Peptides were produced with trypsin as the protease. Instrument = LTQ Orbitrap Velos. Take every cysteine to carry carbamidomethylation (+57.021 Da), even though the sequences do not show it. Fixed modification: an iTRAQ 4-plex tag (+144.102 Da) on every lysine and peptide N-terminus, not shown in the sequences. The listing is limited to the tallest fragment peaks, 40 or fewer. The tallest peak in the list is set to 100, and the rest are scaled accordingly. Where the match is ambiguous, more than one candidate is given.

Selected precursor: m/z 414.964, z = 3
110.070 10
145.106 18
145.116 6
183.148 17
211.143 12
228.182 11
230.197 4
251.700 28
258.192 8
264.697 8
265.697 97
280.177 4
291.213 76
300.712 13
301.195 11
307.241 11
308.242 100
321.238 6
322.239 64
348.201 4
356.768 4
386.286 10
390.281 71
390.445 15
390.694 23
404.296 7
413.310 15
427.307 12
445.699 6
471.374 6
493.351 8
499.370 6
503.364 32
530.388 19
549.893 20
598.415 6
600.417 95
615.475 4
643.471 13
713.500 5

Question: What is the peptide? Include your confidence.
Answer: LKIPLVK
Certainty: 0.99
Other contenders: none found

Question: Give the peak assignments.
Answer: [(145.106, "whole tag"), (183.148, "int IP-CO"), (211.143, "int IP"), (230.197, "a1+"), (258.192, "b1+"), (265.697, "b2++"), (291.213, "y1+"), (300.712, "y4++"), (322.239, "b3++"), (386.286, "int KI"), (390.281, "y2+"), (427.307, "b5++"), (493.351, "y6++"), (503.364, "y3+"), (530.388, "b2+"), (600.417, "y4+"), (615.475, "a3+"), (643.471, "b3+"), (713.500, "y5+")]

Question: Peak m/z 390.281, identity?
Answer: The annotation at m/z 390.281 is y2+, which stands for the last 2 residues (VK), charge 1+.

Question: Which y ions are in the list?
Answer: y1, y2, y3, y4, y5 and y6.